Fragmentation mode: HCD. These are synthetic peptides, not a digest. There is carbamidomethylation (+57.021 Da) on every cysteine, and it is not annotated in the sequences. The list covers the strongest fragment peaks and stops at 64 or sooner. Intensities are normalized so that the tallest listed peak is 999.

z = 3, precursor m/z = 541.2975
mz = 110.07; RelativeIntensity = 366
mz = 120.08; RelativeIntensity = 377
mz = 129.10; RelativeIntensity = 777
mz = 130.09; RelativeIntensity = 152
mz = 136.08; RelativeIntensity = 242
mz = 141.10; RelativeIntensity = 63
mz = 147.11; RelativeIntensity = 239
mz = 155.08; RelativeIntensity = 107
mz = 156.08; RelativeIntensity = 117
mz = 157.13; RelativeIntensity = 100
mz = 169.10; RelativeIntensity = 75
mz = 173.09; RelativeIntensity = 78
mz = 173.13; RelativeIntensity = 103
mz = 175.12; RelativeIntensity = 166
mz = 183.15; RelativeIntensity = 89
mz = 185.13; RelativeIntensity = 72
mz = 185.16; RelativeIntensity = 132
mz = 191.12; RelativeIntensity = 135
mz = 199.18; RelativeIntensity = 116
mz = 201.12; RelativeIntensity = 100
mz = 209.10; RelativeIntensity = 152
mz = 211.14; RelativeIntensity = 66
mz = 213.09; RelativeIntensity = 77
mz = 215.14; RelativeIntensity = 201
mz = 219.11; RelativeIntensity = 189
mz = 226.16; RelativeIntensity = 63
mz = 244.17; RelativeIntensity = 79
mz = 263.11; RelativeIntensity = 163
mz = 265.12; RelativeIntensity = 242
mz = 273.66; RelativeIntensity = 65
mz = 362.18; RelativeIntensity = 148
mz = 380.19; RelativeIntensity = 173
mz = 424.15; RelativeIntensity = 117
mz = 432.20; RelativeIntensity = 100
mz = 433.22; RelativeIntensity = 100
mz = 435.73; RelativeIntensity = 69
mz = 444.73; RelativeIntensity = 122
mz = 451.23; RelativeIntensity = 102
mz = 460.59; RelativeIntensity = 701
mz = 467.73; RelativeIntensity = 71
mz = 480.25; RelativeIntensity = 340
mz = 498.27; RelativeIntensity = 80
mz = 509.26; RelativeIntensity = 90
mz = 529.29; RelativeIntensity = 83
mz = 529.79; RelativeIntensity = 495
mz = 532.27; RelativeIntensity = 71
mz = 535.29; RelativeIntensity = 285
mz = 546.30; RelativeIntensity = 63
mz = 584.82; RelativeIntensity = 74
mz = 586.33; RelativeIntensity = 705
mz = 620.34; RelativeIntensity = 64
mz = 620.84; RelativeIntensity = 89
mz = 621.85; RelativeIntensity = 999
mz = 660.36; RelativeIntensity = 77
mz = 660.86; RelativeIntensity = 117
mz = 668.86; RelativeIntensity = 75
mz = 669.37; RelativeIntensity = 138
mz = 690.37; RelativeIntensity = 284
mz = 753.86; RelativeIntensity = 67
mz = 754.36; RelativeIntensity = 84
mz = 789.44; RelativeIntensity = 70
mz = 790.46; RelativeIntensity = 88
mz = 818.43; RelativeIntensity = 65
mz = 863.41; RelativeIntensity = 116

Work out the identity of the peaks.
621.85 = y13 2+ | 586.33 = y12 2+ | 460.59 = y14 3+ | 529.79 = y11 2+ | 110.07 = H immonium | 480.25 = y10 2+ | 535.29 = precursor-H2O 3+ | 690.37 = y14 2+ | 215.14 = a2 | 380.19 = b3 | 175.12 = y1 | 209.10 = int. HA | 362.18 = b3-H2O | 444.73 = y9 2+ | 451.23 = b4 | 433.22 = b4-H2O | 157.13 = int. AL-CO | 185.13 = int. AL | 435.73 = y9-H2O 2+ | 273.66 = y5 2+

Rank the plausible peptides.
EIHALVAGGVESARGR - confident